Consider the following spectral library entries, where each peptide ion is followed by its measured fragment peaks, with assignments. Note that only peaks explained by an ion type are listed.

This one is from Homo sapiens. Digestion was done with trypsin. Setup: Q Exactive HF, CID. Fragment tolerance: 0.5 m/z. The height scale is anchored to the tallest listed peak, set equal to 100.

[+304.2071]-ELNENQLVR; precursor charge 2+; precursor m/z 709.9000
406.26; 12 <a1>
434.26; 52 <b1>
547.27; 25 <b2>
548.17; 9 <b2 13C>
629.29; 72 <y5>
630.39; 12 <y5 13C>
661.36; 18 <b3>
701.15; 100 <precursor-H2O^2+>
758.44; 8 <y6>
762.34; 9 <a4>
790.43; 60 <b4>
791.44; 10 <b4 13C>
855.39; 13 <y7-NH3>
856.46; 8 <y7-NH3 13C>
872.42; 29 <y7>
904.51; 18 <b5>
968.53; 13 <y8-NH3>
985.57; 81 <y8>
986.53; 15 <y8 13C>
1032.46; 21 <b6>
1145.61; 30 <b7>
1244.66; 52 <b8>
1245.69; 11 <b8 13C>
Match confidence: near certain

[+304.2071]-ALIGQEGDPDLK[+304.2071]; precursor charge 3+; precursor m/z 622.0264
388.90; 100 <y4^2+>
446.42; 7 <y5^2+>
451.38; 64 <y1>
452.33; 11 <y1 13C>
458.78; 15 <b6^2+>
487.23; 12 <b7^2+>
489.29; 9 <b2>
535.95; 7 <b8-H2O^2+>
539.45; 12 <y7^2+>
544.81; 15 <b8^2+>
564.44; 21 <y2>
565.45; 6 <y2 13C>
594.32; 9 <y8-H2O^2+>
602.47; 27 <b3>
651.04; 11 <b10^2+>
679.49; 9 <y3>
698.57; 6 <b11-H2O^2+>
707.59; 34 <b11^2+>
776.50; 41 <y4>
777.47; 13 <y4 13C>
787.49; 16 <b5>
916.52; 6 <b6>
948.51; 6 <y6>
1088.58; 53 <b8>
1089.59; 21 <b8 13C>
Match confidence: near certain